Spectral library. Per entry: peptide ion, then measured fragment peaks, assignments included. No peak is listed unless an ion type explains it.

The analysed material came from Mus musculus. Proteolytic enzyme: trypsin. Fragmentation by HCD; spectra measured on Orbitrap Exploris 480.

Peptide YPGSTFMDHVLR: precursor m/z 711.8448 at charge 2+
630.314: 999 y11++
1162.569: 501 y10
136.076: 394 imm(Y)
917.466: 267 y7
524.331: 239 y4
1018.516: 237 y8
770.398: 170 y6
233.129: 155 a2
621.310: 135 y11-H2O++
175.119: 133 y1
703.338: 130 precursor-NH3++
1105.548: 128 y9
639.358: 124 y5
581.788: 113 y10++
261.124: 101 b2
1259.612: 99 y11
702.839: 96 precursor-H2O++
553.278: 79 y9++
155.081: 77 internal PG
621.803: 73 y11-NH3++
242.114: 66 internal PGS
120.081: 62 imm(F)
318.146: 52 b3
288.204: 48 y2
899.359: 42 b8
110.071: 34 imm(H)
1145.540: 33 y10-NH3
343.161: 31 internal PGST
387.270: 29 y3
488.213: 24 b5-H2O
506.227: 22 b5
572.787: 22 y10-H2O++
1135.493: 21 b10
Confidence: 0.99

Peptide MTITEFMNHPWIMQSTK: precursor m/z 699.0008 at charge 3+
875.410: 999 y14++
990.507: 958 y8
120.081: 749 imm(F)
233.096: 610 b2
931.953: 600 y15++
205.101: 554 a2
215.085: 458 b2-H2O
760.359: 457 y12++
110.071: 444 imm(H)
824.883: 443 y13++
129.102: 395 y1-H2O
147.113: 340 y1
187.145: 327 internal TI-CO
982.476: 276 y16++
328.168: 233 b3-H2O
594.292: 207 y5
215.140: 205 internal TI
1241.613: 169 y10
866.900: 168 y14-NH3++
335.193: 163 y3
130.086: 159 y1-NH3
495.758: 150 y8++
686.828: 143 y11++
1127.568: 135 y9
815.881: 128 y13-H2O++
621.305: 127 y10++
248.160: 110 y2
866.405: 107 y14-H2O++
Confidence: 0.99

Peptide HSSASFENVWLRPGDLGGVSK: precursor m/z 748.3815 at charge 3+
742.375: 999 precursor-H2O+++
110.071: 863 imm(H)
1010.016: 500 y19++
1054.036: 481 y20++ iso1
225.099: 462 b2
1053.541: 338 y20++
234.146: 288 y2
129.102: 195 y1-H2O
560.345: 186 y6
147.112: 167 y1
1005.995: 158 b19++ iso1
930.981: 145 y17++
829.453: 145 y9
955.970: 132 b18++
842.390: 119 b15++
1284.689: 93 y12
159.091: 81 imm(W)
1005.488: 76 b19++
120.081: 75 imm(F)
985.529: 68 y10
130.086: 63 y1-NH3
216.133: 63 y2-H2O
642.849: 63 y12++
707.846: 62 b12++
813.925: 59 y15++
833.886: 59 b15-NH3++
1044.539: 58 y20-H2O++
698.834: 58 b12-H2O++
1098.622: 57 y11
1001.508: 57 y19-NH3++
207.086: 54 b2-H2O
887.459: 54 y16++
197.102: 53 a2
Confidence: 0.99

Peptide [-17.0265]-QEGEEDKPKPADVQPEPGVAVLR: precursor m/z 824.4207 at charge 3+
937.547: 999 y9
711.452: 526 y7
767.855: 229 b14++
356.229: 137 y7++
187.072: 128 internal EG
1534.701: 126 b14
469.278: 120 y9++
818.754: 119 precursor-NH3+++
227.103: 108 internal PE
880.896: 92 b16++
427.146: 86 b4
1065.609: 76 y10
840.496: 70 y8
836.976: 65 y16++
1024.462: 64 b9
759.351: 59 b14-NH3++
758.848: 58 b14-H2O++
654.293: 52 b12++
703.821: 51 b13++
284.125: 47 internal PAD
1307.593: 47 b12
1406.659: 47 b13
524.305: 45 y10-H2O++
671.220: 45 b6
298.103: 45 b3
458.309: 42 y4
724.398: 40 y14++
511.249: 37 internal PADVQ
316.114: 36 internal EGE
524.800: 35 y10-NH3++
399.149: 31 a4
614.402: 30 y6
175.119: 30 y1
901.020: 29 y17++
226.155: 27 internal KP
556.184: 26 b5
872.393: 25 b16-NH3++
1048.581: 24 y10-NH3
228.135: 23 internal VQ
383.192: 22 internal PADV
199.108: 22 internal PE-CO
596.774: 21 b11++
608.345: 21 internal PKPADV
Confidence: 0.99